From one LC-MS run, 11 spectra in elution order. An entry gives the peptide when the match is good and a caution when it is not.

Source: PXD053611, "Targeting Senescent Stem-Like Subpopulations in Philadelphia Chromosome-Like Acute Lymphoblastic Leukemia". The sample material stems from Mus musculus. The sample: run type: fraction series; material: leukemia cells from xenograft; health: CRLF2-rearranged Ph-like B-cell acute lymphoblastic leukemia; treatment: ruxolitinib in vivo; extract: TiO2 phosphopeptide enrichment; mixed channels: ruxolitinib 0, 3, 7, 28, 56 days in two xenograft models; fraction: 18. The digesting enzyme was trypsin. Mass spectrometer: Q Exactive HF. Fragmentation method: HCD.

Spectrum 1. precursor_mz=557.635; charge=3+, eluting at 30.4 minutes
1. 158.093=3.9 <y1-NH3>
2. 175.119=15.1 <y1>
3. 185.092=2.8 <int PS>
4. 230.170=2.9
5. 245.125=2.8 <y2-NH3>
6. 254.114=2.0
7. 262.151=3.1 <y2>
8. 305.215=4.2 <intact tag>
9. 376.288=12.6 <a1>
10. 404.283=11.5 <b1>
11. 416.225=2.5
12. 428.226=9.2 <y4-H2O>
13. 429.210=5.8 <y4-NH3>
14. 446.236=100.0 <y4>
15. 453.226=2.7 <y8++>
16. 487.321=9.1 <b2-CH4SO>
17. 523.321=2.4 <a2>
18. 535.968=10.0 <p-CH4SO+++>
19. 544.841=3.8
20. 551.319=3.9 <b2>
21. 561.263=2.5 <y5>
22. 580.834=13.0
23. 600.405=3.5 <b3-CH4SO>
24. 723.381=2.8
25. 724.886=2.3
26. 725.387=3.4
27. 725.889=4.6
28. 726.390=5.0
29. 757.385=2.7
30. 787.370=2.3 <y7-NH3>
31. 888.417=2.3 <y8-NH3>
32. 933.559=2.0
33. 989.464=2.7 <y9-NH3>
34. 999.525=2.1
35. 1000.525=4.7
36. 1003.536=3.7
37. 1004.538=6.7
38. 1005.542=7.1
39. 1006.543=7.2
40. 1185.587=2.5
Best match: [+304.2071]-VM[+15.9949]ITTSRDPSSR selected as M+1
Match probability: 0.99
Bond coverage: 7 of 11
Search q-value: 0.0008
Organism: Mus musculus

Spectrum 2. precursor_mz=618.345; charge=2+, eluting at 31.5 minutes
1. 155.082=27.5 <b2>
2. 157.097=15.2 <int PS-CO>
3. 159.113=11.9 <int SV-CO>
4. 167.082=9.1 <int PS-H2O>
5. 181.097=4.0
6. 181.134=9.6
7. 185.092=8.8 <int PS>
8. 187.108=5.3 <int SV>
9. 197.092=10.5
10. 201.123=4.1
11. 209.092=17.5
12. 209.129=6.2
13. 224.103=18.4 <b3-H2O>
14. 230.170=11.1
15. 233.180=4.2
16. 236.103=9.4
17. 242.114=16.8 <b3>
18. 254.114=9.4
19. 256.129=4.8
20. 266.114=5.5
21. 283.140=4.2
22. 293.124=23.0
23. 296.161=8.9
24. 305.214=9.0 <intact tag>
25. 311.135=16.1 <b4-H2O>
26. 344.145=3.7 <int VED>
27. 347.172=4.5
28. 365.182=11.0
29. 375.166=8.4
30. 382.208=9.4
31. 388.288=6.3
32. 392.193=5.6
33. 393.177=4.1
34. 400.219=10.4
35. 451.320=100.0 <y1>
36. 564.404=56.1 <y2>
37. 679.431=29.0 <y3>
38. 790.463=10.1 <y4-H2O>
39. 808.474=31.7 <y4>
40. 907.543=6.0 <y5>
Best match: GPSSVEDIK[+304.2071]
Match probability: 0.99
Bond coverage: 7 of 8
Organism: Mus musculus

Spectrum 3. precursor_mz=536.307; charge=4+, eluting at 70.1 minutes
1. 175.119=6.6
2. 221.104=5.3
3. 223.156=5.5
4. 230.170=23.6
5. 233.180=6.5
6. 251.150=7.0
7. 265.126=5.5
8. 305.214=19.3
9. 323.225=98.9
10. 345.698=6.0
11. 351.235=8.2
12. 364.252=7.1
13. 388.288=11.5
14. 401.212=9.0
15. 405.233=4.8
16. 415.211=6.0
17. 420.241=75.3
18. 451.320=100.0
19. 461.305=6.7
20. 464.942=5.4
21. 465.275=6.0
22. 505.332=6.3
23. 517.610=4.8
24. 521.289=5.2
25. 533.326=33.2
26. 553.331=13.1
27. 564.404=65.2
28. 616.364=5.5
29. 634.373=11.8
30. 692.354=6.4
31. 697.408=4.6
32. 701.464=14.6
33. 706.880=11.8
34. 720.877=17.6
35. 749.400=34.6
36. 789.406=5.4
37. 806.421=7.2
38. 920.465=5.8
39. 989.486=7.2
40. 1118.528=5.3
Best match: unidentified

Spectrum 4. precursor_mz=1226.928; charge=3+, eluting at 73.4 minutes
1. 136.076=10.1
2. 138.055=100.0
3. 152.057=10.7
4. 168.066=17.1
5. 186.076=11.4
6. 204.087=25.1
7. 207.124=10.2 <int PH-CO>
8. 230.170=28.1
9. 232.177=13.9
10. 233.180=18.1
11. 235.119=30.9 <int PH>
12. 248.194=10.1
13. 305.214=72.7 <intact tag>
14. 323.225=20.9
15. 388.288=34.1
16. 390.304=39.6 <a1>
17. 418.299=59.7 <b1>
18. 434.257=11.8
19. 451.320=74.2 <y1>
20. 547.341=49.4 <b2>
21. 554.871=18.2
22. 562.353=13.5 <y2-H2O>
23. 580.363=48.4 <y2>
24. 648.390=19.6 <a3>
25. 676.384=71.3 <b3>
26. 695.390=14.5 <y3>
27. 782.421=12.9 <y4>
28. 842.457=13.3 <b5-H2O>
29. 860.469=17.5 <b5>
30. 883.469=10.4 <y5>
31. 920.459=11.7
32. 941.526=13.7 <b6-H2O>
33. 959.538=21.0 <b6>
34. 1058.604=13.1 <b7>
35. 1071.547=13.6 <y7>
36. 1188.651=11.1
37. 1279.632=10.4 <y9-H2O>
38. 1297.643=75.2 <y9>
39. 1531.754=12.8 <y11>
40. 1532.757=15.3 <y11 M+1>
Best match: [+304.2071]-IEEPSVVET[+79.9663]THQDSPLPHPESTTSDEK[+304.2071] selected as M+1
Match probability: 0.35
Lower-ranked matches: [+304.2071]-IEEPSVVETTHQDS[+79.9663]PLPHPESTTSDEK[+304.2071] selected as M+1 (confidence 0.30); [+304.2071]-IEEPSVVETTHQ[+0.9840]DS[+79.9663]PLPHPESTTSDEK[+304.2071] (confidence 0.20); [+304.2071]-IEEPSVVETT[+79.9663]HQDSPLPHPESTTSDEK[+304.2071] selected as M+1 (confidence 0.15)

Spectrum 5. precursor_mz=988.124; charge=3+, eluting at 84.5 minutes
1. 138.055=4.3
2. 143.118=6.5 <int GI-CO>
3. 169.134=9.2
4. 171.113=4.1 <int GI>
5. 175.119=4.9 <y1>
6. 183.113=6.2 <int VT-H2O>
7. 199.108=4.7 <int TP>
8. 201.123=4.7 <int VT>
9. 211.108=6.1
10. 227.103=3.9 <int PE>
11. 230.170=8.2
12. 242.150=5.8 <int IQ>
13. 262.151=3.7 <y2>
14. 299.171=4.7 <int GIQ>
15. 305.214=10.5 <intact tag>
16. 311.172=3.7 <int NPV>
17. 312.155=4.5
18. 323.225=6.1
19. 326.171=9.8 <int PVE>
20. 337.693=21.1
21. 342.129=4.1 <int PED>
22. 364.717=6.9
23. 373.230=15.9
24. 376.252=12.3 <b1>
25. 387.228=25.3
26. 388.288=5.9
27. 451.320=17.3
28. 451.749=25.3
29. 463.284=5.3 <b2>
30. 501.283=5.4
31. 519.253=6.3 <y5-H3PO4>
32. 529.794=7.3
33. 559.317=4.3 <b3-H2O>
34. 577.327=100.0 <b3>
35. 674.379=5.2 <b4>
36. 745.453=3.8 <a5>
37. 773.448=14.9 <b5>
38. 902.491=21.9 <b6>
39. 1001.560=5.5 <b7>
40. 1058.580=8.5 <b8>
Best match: [+304.2071]-ASNPVEVGIQVTPEDDDC[+57.0215]LS[+79.9663]TSSR selected as M+2
Match probability: 0.35
Lower-ranked matches: [+304.2071]-ASNPVEVGIQVTPEDDDC[+57.0215]LSTS[+79.9663]SR selected as M+2 (confidence 0.20); [+304.2071]-ASNPVEVGIQVTPEDDDC[+57.0215]LST[+79.9663]SSR selected as M+2 (confidence 0.15); [+304.2071]-ASNPVEVGIQVTPEDDDC[+57.0215]LSTSS[+79.9663]R selected as M+2 (confidence 0.15)

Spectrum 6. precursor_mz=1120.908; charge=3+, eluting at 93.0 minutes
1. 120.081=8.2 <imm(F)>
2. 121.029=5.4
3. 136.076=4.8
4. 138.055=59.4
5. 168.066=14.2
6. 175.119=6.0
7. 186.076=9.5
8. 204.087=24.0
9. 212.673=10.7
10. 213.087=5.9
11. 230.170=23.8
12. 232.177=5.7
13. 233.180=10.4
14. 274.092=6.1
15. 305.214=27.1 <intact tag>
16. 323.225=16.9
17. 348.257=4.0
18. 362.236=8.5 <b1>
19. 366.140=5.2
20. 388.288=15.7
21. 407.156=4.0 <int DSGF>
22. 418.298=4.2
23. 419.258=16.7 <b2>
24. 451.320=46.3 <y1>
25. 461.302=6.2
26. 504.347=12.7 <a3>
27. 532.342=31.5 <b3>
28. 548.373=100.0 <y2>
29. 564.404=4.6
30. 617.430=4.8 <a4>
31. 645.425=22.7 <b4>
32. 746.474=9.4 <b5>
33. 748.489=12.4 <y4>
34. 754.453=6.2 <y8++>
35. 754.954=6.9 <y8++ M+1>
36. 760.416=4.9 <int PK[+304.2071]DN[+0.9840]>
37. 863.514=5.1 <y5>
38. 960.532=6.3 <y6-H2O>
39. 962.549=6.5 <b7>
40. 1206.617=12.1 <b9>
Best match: [+304.2071]-GGLLTSEEDSGFS[+79.9663]TSPK[+304.2071]DN[+0.9840]SLPK[+304.2071] selected as M+1
Match probability: 0.90
Bond coverage: 12 of 22

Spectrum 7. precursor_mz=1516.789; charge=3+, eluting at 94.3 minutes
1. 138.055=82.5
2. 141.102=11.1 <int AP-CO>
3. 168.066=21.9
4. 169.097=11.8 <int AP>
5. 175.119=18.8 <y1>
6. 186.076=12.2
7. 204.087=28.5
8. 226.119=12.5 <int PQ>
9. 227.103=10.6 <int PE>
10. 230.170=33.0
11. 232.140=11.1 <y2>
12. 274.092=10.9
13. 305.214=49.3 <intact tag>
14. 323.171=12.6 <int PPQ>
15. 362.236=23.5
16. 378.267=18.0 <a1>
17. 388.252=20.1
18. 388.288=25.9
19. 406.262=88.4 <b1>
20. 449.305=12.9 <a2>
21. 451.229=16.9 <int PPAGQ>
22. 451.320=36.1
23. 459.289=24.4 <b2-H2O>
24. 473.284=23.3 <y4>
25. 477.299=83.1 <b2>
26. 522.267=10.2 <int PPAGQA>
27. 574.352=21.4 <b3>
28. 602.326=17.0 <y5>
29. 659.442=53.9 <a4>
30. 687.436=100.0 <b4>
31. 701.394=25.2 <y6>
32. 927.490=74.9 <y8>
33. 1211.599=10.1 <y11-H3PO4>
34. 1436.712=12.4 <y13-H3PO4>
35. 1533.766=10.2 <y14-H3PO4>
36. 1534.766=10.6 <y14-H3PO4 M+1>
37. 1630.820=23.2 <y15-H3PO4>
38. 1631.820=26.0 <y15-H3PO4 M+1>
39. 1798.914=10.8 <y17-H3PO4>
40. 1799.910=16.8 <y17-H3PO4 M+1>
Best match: [+304.2071]-TAPLPPAGQATTFQM[+15.9949]TLNGK[+304.2071]PAPPPQSQS[+79.9663]PEVEQLGR selected as M+2
Match probability: 0.80
Lower-ranked matches: [+304.2071]-TAPLPPAGQATTFQM[+15.9949]TLNGK[+304.2071]PAPPPQS[+79.9663]QSPEVEQLGR selected as M+2 (confidence 0.10)
Organism: Mus musculus

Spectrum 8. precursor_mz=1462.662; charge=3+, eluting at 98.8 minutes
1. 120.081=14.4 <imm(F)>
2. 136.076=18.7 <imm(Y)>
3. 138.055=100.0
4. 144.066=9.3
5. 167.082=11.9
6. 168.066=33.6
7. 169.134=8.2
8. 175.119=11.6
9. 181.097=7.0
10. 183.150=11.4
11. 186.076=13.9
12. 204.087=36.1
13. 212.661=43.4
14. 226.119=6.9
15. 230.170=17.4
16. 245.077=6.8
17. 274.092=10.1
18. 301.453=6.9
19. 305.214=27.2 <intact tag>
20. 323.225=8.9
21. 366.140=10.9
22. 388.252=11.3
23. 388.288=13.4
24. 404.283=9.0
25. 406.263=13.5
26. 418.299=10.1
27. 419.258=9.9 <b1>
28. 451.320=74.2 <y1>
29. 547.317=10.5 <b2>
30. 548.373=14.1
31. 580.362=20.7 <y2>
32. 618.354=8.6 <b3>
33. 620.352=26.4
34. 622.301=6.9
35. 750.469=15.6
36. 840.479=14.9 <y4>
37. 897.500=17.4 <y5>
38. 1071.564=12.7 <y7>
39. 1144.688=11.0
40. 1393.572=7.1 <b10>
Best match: [+304.2071]-NQAADDDDEDLNDTNYDEFNGYAGSLFSSGPYEK[+304.2071] selected as M+1
Match probability: 0.70
Lower-ranked matches: [+304.2071]-NQAADDDDEDLNDTNYDEFN[+0.9840]GYAGSLFSSGPYEK[+304.2071] (confidence 0.15)
Organism: Mus musculus

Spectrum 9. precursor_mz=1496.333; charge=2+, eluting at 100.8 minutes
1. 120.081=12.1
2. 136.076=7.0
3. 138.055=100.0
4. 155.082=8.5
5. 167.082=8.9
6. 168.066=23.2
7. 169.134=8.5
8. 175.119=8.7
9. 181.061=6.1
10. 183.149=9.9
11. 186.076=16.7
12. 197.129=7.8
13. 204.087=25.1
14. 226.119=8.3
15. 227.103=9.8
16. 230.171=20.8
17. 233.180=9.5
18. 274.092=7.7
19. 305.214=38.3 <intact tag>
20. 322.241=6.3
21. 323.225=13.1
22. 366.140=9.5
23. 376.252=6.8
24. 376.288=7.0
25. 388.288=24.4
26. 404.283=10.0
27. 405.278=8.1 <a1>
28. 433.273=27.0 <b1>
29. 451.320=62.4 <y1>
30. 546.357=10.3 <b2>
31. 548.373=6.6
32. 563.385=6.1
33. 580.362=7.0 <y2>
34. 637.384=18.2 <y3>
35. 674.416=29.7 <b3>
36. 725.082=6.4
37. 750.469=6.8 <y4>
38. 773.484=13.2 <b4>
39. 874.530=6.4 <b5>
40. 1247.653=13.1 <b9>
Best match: [+304.2071]-QLQVTNSGDIPEPITTEILGEK[+304.2071] selected as M+1
Match probability: 0.90
Bond coverage: 10 of 21
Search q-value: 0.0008
Organism: Mus musculus

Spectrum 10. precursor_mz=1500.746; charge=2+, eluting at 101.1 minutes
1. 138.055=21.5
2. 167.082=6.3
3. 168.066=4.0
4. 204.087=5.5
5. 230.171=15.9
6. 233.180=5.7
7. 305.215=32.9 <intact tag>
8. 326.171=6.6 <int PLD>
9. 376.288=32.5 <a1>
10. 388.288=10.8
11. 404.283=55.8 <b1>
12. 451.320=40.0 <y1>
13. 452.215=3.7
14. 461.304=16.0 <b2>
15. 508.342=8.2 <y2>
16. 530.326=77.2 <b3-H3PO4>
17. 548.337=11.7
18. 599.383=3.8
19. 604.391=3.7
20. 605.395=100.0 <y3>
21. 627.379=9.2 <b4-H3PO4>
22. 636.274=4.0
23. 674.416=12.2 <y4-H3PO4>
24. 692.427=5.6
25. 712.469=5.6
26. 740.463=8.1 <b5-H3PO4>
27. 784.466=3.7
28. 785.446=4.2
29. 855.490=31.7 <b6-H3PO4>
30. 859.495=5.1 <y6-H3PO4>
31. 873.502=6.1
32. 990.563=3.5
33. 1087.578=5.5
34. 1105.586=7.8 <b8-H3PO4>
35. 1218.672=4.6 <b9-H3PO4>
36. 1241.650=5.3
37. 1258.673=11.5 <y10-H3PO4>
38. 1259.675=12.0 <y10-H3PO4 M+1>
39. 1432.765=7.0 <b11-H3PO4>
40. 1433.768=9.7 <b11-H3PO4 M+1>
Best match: [+304.2071]-VGS[+79.9663]PLDYSLVDLPSTNGQS[+79.9663]PGK[+304.2071] selected as M+1
Match probability: 0.90
Bond coverage: 5 of 21
Organism: Mus musculus

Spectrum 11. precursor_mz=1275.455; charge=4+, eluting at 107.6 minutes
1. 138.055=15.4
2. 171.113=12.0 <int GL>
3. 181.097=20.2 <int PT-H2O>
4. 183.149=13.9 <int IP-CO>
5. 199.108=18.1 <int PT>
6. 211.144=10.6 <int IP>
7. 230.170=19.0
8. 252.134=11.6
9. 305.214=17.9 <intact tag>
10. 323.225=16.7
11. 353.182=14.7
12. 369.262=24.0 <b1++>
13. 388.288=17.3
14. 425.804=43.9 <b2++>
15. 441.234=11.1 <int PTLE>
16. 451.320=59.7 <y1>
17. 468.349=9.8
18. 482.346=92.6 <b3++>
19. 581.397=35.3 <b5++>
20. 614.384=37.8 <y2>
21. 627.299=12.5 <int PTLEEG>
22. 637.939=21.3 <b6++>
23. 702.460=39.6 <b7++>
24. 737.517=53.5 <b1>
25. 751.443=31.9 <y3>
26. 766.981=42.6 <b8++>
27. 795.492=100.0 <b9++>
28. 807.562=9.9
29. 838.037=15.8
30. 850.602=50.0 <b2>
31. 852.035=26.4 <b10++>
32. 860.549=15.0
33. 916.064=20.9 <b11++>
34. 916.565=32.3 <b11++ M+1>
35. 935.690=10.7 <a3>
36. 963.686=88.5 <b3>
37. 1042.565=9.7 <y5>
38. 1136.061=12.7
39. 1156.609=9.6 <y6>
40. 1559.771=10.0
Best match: [+304.2071]-K[+304.2071]IIPTLEEGLQLPSPTATSQLPLESDAVEC[+57.0215]LNYQHYK[+304.2071] selected as M+3
Match probability: 0.80
Lower-ranked matches: [+304.2071]-K[+304.2071]IIPTLEEGLQLPSPTATSQLPLESDAVEC[+57.0215]LN[+0.9840]YQHYK[+304.2071] selected as M+2 (confidence 0.05)
Organism: Mus musculus